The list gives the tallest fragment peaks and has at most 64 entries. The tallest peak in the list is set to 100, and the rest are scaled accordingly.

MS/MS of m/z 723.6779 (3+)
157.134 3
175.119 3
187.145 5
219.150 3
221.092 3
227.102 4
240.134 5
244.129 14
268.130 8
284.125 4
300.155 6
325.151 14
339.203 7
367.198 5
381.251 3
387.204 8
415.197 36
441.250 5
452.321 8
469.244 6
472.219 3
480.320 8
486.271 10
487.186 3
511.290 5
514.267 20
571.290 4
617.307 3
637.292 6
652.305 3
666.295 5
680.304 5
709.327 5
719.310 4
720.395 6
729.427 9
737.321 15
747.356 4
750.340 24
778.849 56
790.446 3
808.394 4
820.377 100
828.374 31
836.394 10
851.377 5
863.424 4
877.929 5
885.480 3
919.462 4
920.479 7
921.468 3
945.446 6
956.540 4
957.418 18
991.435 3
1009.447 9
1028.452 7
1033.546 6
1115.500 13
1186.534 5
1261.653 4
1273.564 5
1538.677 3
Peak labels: {"y1 +R": 175.119, "y5": 666.295, "y7 +PG": 820.377, "y8 +H": 957.418, "y10 +SA": 1115.500, "y11 +A": 1186.534, "y12 +S": 1273.564, "y12²⁺": 637.292, "y14²⁺ +PE": 750.340, "y15²⁺ +G": 778.849, "y16²⁺ +V": 828.374, "y17²⁺ +V": 877.929, "b3 +N(-17.03)GL": 268.130, "b4 +F": 415.197, "b5 +V": 514.267, "b18²⁺": 836.394, "y15-H2O": 1538.677, "a3": 240.134, "a4": 387.204, "a5": 486.271, "internal PE": 227.102, "internal GPE": 284.125}
Putative IDs:
- N(-17.03)GLFVVGPESASAHPGPAC(+57.02)YR	0.70
- something else	0.30
Measured neutral mass: 2168.012 Da

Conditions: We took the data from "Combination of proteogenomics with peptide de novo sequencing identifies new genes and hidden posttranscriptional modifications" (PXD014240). This sample is of Sordaria macrospora origin. Recorded for this sample: strain: R19027 (wild type); genotype: wild type; genome: PRJNA391581; material: mycelium; time: 7 days; medium: BMM liquid medium; method: trypsin digestion, pH 8. Proteins were cut into peptides with trypsin.